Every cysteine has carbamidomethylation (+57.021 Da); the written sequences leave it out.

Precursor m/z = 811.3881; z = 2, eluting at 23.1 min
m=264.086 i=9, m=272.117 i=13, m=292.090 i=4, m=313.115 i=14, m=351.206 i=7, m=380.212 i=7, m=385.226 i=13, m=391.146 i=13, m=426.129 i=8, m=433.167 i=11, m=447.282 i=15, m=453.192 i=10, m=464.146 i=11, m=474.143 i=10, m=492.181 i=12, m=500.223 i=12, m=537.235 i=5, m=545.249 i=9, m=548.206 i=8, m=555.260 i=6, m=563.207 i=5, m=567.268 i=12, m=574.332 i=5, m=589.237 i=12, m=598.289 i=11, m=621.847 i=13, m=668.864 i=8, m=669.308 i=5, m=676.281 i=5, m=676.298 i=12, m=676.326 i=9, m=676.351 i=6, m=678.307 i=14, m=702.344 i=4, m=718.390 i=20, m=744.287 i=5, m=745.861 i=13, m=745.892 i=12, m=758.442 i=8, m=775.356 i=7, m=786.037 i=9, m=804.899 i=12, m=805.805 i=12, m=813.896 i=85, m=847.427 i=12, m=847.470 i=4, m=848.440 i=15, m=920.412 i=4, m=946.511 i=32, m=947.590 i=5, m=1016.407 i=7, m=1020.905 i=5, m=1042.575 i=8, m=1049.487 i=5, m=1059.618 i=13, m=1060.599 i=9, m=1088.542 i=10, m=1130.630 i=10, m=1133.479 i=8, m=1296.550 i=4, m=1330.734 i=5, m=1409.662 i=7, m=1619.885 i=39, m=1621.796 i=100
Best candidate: MCAEAIVEGSQNGKK
Estimated confidence: 90%
Next best: n/a
Modified residues: only the fixed ones; Formula: C65H112N20O24S2; Calculated monoisotopic mass: 1620.7600 Da; Intensity explained: 17%; Bonds covered: 7 of 14; Taxon: Arabidopsis thaliana; Order not fixed by the main ion series: C2-E4, G9-S10, Q11-K15
Fragment matches: 946.511 is y9+, 718.390 is y7+, 745.861 is y14++, 847.427 is y8+, 1130.630 is y11+, 474.143 is b4-H2O+, 264.086 is a2+, 1042.575 is y10-NH3+, 775.356 is b7+, 563.207 is b5+, 574.332 is y5+, 676.281 is b6+

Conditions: The biological source of the sample is Arabidopsis thaliana. Recorded for this sample: material: seedlings; time: 10 days; extract: anti-GFP immunoprecipitation. The sample was digested using trypsin. Instrument = timsTOF Pro; fragmentation = CID.